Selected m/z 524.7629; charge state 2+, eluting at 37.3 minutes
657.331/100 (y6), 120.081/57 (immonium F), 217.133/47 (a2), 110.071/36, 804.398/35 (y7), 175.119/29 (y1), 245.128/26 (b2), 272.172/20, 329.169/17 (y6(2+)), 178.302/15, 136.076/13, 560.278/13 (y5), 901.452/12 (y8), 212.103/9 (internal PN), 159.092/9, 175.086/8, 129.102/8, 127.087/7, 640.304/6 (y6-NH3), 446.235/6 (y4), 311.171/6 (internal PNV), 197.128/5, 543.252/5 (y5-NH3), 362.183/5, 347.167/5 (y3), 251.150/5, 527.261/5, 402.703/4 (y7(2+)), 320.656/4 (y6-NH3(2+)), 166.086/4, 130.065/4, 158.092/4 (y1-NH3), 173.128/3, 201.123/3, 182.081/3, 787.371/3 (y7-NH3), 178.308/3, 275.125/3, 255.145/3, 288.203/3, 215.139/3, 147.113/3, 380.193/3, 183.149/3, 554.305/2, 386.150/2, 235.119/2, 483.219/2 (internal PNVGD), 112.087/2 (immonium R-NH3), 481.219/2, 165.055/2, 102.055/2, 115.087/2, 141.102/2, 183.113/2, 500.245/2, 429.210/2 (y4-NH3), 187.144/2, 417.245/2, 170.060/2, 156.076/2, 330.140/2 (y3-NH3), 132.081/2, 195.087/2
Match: FPFPNVGDR (0.99)
Formula: C49H69N13O13 | Calculated monoisotopic mass: 1047.5138 Da | Error: -2.4 ppm | Protein: Collagen IV NC1 domain-containing protein (O3P69_006572, A0AAW0U336) | Protein positions: 174-182 | Organism: Scylla paramamosain | Residues whose order the peaks leave open: G7-D8

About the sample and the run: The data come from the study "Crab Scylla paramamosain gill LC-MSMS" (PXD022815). Sample origin: Scylla paramamosain. Digestion protease: trypsin. Instrument = Orbitrap Fusion Lumos; fragmentation = HCD.